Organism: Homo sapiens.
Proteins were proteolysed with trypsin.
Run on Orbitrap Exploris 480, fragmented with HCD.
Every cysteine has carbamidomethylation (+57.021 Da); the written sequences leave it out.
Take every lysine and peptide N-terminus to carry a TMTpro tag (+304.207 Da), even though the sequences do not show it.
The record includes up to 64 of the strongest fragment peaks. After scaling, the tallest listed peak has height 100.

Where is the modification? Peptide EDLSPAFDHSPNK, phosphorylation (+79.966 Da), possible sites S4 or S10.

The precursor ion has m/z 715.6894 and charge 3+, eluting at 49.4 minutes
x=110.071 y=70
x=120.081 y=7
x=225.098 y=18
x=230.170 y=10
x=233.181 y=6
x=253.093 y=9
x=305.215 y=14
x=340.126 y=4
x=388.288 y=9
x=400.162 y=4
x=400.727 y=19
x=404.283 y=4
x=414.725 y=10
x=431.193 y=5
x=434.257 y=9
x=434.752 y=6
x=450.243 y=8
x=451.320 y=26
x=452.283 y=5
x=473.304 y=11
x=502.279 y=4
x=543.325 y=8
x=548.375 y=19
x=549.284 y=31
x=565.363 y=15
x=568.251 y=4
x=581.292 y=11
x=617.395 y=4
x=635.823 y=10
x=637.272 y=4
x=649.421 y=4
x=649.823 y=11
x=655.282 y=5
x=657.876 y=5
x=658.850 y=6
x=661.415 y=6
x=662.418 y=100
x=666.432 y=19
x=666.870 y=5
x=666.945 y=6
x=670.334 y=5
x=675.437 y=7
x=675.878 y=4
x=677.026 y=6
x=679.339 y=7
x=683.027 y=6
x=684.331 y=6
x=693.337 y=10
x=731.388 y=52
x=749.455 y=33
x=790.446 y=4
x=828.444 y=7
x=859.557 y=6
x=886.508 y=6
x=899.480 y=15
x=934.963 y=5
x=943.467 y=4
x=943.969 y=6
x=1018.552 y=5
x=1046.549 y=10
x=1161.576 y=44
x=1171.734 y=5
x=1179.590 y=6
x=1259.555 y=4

S4 is the modified position, so the peptide reads EDLS[+79.9663]PAFDHSPNK. y9 2+ at 658.850, y4 at 749.455 and y5 at 886.508 can be matched with the modification on S4, but not with it on S10.

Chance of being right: 99%
Peak annotations:
662.418: y3
110.071: immonium H
731.388: b4-H3PO4
1161.576: b8-H3PO4
749.455: y4
549.284: b2
451.320: y1
225.098: internal-HS
565.363: y2
899.480: b6-H3PO4
305.215: tag ion
649.823: b9-H3PO4 2+
693.337: b10-H3PO4 2+
1046.549: b7-H3PO4
434.257: b1
253.093: internal-DH
828.444: b5-H3PO4
120.081: immonium F
658.850: y9 2+
886.508: y5
683.027: precursor-H3PO4 3+
434.752: y5-H2O 2+
431.193: internal-PAFD
655.282: internal-PAFDHS
340.126: internal-DHS
1259.555: b8
568.251: internal-PAFDH
400.162: internal-FDH